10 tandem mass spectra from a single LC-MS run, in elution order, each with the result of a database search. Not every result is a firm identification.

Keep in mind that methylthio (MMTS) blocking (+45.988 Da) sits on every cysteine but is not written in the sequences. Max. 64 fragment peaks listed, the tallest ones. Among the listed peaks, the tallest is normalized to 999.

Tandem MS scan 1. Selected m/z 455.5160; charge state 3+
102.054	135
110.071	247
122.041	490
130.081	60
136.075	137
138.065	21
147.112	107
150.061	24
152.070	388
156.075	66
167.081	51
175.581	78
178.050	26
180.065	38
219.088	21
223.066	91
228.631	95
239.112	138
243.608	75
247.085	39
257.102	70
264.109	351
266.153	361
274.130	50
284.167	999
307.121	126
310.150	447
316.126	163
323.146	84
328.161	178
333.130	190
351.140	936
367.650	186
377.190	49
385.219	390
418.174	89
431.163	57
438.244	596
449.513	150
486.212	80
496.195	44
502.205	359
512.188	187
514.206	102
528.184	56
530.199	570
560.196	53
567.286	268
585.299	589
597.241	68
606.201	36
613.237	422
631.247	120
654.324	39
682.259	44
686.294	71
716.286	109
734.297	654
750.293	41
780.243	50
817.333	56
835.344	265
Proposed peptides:
1) (fo)-HNSYTCEATHK | 85%
2) HNS(fo)YTCEATHK | 5%
These differ only in where the modification sits.
Mods: formylation on the N-terminus; Molecular formula: C55H81N17O20S2; Precursor mass error: -1.7 ppm; Share of listed intensity explained: 64%
Peak annotations, assuming the first: 102.054 -> imm E | 110.071 -> imm H | 136.075 -> imm Y | 138.065 -> a1 | 147.112 -> y1 | 228.631 -> y4²⁺ | 239.112 -> internal TH | 284.167 -> y2 | 307.121 -> b5-H2O²⁺ | 310.150 -> internal ATH | 316.126 -> b5²⁺ | 367.650 -> y6²⁺ | 385.219 -> y3 | 418.174 -> y7²⁺ | 438.244 -> y4-H2O | 449.513 -> parent-H2O³⁺ | 502.205 -> a4 | 512.188 -> b4-H2O | 530.199 -> b4 | 567.286 -> y5-H2O | 585.299 -> y5 | 613.237 -> b5-H2O | 631.247 -> b5 | 716.286 -> y6-H2O | 734.297 -> y6 | 780.243 -> b6 | 817.333 -> y7-H2O | 835.344 -> y7

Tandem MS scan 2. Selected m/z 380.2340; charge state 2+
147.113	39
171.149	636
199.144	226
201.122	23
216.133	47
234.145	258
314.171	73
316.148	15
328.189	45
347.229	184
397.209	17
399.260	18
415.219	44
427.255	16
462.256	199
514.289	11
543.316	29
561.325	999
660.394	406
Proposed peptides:
1) VVVDISK | 99%
Mods: none; Molecular formula: C34H62N8O11; Precursor mass error: -0.5 ppm; Share of listed intensity explained: 99%
Peak annotations: 147.113 -> y1 | 171.149 -> a2 | 199.144 -> b2 | 201.122 -> internal IS | 216.133 -> y2-H2O | 234.145 -> y2 | 314.171 -> internal VVD | 316.148 -> internal DIS | 328.189 -> internal VDI | 347.229 -> y3 | 415.219 -> internal VDIS | 427.255 -> internal VVDI | 462.256 -> y4 | 543.316 -> y5-H2O | 561.325 -> y5 | 660.394 -> y6

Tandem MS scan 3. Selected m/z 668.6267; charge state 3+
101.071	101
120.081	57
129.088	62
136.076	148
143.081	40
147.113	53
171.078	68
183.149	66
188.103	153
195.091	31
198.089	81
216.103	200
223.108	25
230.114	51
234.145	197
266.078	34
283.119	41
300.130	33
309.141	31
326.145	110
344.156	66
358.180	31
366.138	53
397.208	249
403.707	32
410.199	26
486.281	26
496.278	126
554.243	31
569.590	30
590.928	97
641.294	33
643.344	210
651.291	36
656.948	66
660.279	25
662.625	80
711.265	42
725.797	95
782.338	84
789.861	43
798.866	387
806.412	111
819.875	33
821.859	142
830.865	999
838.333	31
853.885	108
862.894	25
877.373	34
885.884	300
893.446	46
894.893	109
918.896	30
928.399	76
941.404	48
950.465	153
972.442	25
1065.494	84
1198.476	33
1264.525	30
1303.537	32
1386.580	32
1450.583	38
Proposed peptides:
1) NTQPIM(ox)DTDGSYFVYSK and a sodium ion in place of a proton (+21.982 Da), position not fixed by the fragments | 90%
Peak annotations: 101.071 -> imm Q | 120.081 -> imm F | 136.076 -> imm Y | 147.113 -> y1 | 188.103 -> a2 | 198.089 -> b2-H2O | 230.114 -> internal TQ | 234.145 -> y2 | 326.145 -> b3-H2O | 344.156 -> b3 | 358.180 -> internal PIM(ox) | 397.208 -> y3 | 403.707 -> y6²⁺ | 496.278 -> y4 | 554.243 -> y14³⁺ | 643.344 -> y5 | 662.625 -> parent-H2O³⁺ | 711.265 -> internal PIM(ox)D(na)TD | 725.797 -> y12²⁺ | 782.338 -> y13²⁺ | 798.866 -> y14-CH4SO²⁺ | 806.412 -> y6 | 821.859 -> y14-H2O²⁺ | 830.865 -> y14²⁺ | 838.333 -> b7 | 862.894 -> y15-CH4SO²⁺ | 885.884 -> y15-H2O²⁺ | 893.446 -> y7 | 894.893 -> y15²⁺ | 950.465 -> y8 | 1065.494 -> y9 | 1198.476 -> b11 | 1303.537 -> y11 | 1386.580 -> y12-CH4SO | 1450.583 -> y12

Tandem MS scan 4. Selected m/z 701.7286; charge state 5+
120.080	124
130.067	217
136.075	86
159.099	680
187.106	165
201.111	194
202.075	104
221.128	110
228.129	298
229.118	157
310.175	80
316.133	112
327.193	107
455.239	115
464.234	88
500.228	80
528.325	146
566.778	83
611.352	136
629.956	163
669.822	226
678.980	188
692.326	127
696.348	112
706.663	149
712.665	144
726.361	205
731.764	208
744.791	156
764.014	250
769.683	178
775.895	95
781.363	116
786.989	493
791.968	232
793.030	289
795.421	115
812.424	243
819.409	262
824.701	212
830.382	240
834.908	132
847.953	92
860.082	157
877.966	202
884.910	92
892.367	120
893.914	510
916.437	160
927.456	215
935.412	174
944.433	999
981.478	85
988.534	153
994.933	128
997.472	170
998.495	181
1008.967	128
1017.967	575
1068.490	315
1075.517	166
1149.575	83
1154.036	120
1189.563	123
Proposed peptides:
1) LNVQK(fo)SNWEAGNTFTCSVLHEGLHNHHTEK | 35%
Peak annotations: 120.080 -> imm F | 130.067 -> y2-NH3²⁺ | 187.106 -> internal SV | 310.175 -> b3-NH3 | 611.352 -> b5 | 629.956 -> y16³⁺ | 669.822 -> y11²⁺ | 678.980 -> y17³⁺ | 712.665 -> y18³⁺ | 726.361 -> y12²⁺ | 769.683 -> y20³⁺ | 775.895 -> y13²⁺ | 812.424 -> b7 | 819.409 -> y14²⁺ | 884.910 -> y15-H2O²⁺ | 893.914 -> y15²⁺ | 935.412 -> y16-H2O²⁺ | 944.433 -> y16²⁺ | 981.478 -> b8-NH3 | 998.495 -> b8 | 1008.967 -> y17-H2O²⁺ | 1017.967 -> y17²⁺ | 1068.490 -> y18²⁺ | 1154.036 -> y20²⁺ | 1189.563 -> y21²⁺

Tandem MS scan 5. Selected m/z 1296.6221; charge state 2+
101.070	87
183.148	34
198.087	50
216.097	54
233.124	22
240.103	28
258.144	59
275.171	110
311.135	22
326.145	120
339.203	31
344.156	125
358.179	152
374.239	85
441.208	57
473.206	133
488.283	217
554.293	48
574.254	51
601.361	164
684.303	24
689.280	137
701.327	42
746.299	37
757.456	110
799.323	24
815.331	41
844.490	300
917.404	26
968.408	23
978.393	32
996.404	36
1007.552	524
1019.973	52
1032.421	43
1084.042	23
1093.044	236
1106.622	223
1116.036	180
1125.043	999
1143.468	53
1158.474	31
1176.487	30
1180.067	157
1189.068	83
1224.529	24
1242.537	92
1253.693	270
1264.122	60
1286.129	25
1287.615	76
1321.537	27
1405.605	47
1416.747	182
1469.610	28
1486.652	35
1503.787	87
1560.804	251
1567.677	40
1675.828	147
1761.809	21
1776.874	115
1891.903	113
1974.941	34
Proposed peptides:
1) NTQPIM(ox)DTDGSYFVYSK(fo)LNVQK | 90%
Mods: oxidation on M6 and formylation on K17; Molecular formula: C114H174N28O39S; Precursor mass error: +3.2 ppm; Share of listed intensity explained: 90%
Peak annotations: 101.070 -> imm Q | 198.087 -> b2-H2O | 216.097 -> b2 | 258.144 -> y2-NH3 | 275.171 -> y2 | 326.145 -> b3-H2O | 339.203 -> internal QPI | 344.156 -> b3 | 358.179 -> internal PIM(ox) | 374.239 -> y3 | 441.208 -> b4 | 473.206 -> internal PIM(ox)D | 488.283 -> y4 | 554.293 -> b5 | 574.254 -> internal PIM(ox)DT | 601.361 -> y5 | 684.303 -> b6-NH3 | 689.280 -> internal PIM(ox)DTD | 701.327 -> b6 | 757.456 -> y6 | 799.323 -> b7-NH3 | 844.490 -> y7 | 917.404 -> b8 | 1007.552 -> y8 | 1019.973 -> y17²⁺ | 1032.421 -> b9 | 1093.044 -> y19-CH4SO²⁺ | 1106.622 -> y9 | 1116.036 -> y19-H2O²⁺ | 1125.043 -> y19²⁺ | 1158.474 -> b11-H2O | 1176.487 -> b11 | 1180.067 -> y20-H2O²⁺ | 1189.068 -> y20²⁺ | 1253.693 -> y10 | 1287.615 -> parent-H2O²⁺ | 1321.537 -> b12-H2O | 1416.747 -> y11 | 1503.787 -> y12 | 1560.804 -> y13 | 1567.677 -> b14-H2O | 1675.828 -> y14 | 1776.874 -> y15 | 1891.903 -> y16 | 1974.941 -> y17-CH4SO

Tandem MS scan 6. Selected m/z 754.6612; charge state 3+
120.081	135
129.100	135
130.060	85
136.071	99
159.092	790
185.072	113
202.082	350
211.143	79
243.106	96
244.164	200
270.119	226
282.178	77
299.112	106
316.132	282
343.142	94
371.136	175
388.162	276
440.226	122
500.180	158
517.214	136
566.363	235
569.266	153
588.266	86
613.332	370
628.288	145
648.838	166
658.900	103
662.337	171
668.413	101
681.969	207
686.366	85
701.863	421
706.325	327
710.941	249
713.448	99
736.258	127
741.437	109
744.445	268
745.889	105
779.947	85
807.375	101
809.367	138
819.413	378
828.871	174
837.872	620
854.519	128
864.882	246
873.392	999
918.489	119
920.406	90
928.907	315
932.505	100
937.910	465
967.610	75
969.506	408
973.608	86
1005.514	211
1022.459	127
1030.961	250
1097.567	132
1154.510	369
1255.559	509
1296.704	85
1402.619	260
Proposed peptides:
1) SNWEAGNTFTCSVLHEGLHN | 99%
Mods: only the fixed ones; Molecular formula: C96H140N28O32S2; Precursor mass error: -0.5 ppm; Share of listed intensity explained: 61%
Peak annotations: 120.081 -> imm F | 159.092 -> imm W | 202.082 -> b2 | 270.119 -> y2 | 316.132 -> internal WE | 371.136 -> b3-NH3 | 388.162 -> b3 | 440.226 -> y4 | 500.180 -> b4-NH3 | 517.214 -> b4 | 569.266 -> y5 | 628.288 -> y11²⁺ | 706.325 -> y6 | 809.367 -> y14²⁺ | 819.413 -> y7 | 828.871 -> y15-H2O²⁺ | 837.872 -> y15²⁺ | 864.882 -> y16-NH3²⁺ | 873.392 -> y16²⁺ | 918.489 -> y8 | 928.907 -> y17-H2O²⁺ | 937.910 -> y17²⁺ | 1005.514 -> y9 | 1030.961 -> y18²⁺ | 1154.510 -> y10 | 1255.559 -> y11 | 1402.619 -> y12

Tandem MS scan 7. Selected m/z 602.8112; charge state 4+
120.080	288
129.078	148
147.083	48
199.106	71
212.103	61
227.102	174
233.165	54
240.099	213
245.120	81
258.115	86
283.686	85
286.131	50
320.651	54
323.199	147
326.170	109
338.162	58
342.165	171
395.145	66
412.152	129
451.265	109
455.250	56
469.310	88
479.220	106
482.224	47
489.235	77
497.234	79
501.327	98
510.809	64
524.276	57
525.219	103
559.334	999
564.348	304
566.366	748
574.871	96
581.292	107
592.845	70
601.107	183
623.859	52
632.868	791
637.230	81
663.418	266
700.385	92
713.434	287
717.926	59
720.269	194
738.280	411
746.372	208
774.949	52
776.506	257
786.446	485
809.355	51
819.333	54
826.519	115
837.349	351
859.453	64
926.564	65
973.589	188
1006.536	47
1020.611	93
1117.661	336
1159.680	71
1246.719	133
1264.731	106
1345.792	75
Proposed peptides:
1) KPCICTVPEVSSVFIFPPKPK | 99%
Mods: only the fixed ones; Molecular formula: C111H178N24O27S4; Precursor mass error: -0.8 ppm; Share of listed intensity explained: 37%
Peak annotations: 120.080 -> imm F | 283.686 -> y5²⁺ | 326.170 -> internal VPE | 469.310 -> y4 | 566.366 -> y5 | 623.859 -> y11²⁺ | 637.230 -> b5 | 713.434 -> y6 | 720.269 -> b6-H2O | 738.280 -> b6 | 786.446 -> y14²⁺ | 809.355 -> a7 | 819.333 -> b7-H2O | 826.519 -> y7 | 837.349 -> b7 | 973.589 -> y8 | 1159.680 -> y10 | 1246.719 -> y11 | 1345.792 -> y12

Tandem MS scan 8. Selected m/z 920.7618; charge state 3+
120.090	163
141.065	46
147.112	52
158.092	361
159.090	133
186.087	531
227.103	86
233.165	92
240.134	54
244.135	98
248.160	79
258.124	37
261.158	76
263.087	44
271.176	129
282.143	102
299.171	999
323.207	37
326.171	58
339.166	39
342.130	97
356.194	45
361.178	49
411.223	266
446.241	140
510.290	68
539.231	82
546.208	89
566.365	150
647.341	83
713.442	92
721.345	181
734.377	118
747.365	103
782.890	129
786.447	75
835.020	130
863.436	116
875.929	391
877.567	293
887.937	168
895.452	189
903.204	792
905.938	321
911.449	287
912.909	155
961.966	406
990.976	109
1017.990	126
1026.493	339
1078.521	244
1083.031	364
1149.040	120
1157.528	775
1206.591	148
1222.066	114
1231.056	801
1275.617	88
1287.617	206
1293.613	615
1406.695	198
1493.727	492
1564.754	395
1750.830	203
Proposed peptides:
1) NALFCLETAWASISQSQESHVYTK picked at isotope +1 | 99%
Mods: only the fixed ones; Molecular formula: C121H183N31O39S2; Share of listed intensity explained: 73%
Peak annotations: 147.112 -> y1 | 158.092 -> a2 | 159.090 -> imm W | 186.087 -> b2 | 233.165 -> internal LF-CO | 248.160 -> y2 | 258.124 -> internal AW | 261.158 -> internal LF | 263.087 -> internal CL | 271.176 -> a3 | 282.143 -> b3-NH3 | 299.171 -> b3 | 411.223 -> y3 | 446.241 -> b4 | 510.290 -> y4 | 647.341 -> y5 | 734.377 -> y6 | 747.365 -> y13²⁺ | 782.890 -> y14²⁺ | 863.436 -> y7 | 875.929 -> y15²⁺ | 911.449 -> y16²⁺ | 961.966 -> y17²⁺ | 1017.990 -> y18-NH3²⁺ | 1026.493 -> y18²⁺ | 1078.521 -> y9 | 1083.031 -> y19²⁺ | 1157.528 -> y20²⁺ | 1206.591 -> y10 | 1222.066 -> y21-H2O²⁺ | 1231.056 -> y21²⁺ | 1275.617 -> y11-H2O | 1287.617 -> y22²⁺ | 1293.613 -> y11 | 1406.695 -> y12 | 1493.727 -> y13 | 1564.754 -> y14 | 1750.830 -> y15

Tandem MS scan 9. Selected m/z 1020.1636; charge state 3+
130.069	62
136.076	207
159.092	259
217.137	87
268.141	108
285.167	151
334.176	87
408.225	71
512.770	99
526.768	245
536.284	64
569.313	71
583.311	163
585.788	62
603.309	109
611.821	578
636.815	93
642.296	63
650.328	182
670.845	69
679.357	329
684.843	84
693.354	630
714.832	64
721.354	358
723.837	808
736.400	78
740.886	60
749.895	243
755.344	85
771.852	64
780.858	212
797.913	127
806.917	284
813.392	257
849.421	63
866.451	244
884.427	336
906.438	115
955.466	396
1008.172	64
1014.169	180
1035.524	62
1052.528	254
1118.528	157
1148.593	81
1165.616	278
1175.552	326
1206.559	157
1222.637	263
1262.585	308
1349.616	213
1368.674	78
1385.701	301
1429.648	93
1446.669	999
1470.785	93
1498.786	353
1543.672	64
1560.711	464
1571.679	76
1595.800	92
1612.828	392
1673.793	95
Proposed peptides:
1) QRPGQGLEWIGMTHPNSGSTNYN(-nh3)QKFK | 15%
2) QRPGQGLEWIGMTHPNSGSTN(-nh3)YNQKFK | 10%
3) QRPGQGLEWIGMTHPN(-nh3)SGSTNYNQKFK | 5%
4) QRPGQGLEWIGMTHPNSGSTNYNQ(-nh3)KFK | 5%
These differ only in where the modification sits.
Peak annotations, assuming the first: 136.076 -> imm Y | 159.092 -> imm W | 268.141 -> b2-NH3 | 285.167 -> b2 | 526.768 -> b9²⁺ | 583.311 -> b10²⁺ | 603.309 -> b11-NH3²⁺ | 611.821 -> b11²⁺ | 849.421 -> b8-NH3 | 866.451 -> b8 | 1052.528 -> b9 | 1148.593 -> b10-NH3 | 1165.616 -> b10 | 1206.559 -> b22²⁺ | 1222.637 -> b11

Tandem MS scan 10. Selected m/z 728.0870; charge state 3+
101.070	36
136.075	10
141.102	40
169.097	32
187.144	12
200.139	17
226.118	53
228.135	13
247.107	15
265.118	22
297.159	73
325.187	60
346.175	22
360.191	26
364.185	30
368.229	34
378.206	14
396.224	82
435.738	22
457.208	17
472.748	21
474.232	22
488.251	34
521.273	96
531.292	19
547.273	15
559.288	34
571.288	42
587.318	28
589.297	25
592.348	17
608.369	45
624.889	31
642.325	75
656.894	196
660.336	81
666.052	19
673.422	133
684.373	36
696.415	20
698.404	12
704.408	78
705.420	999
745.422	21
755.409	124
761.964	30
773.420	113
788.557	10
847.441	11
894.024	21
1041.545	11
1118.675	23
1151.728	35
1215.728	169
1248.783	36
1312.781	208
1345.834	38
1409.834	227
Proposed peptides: unassigned

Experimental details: Protease for the digest: trypsin. Source instrument: LTQ Orbitrap Elite.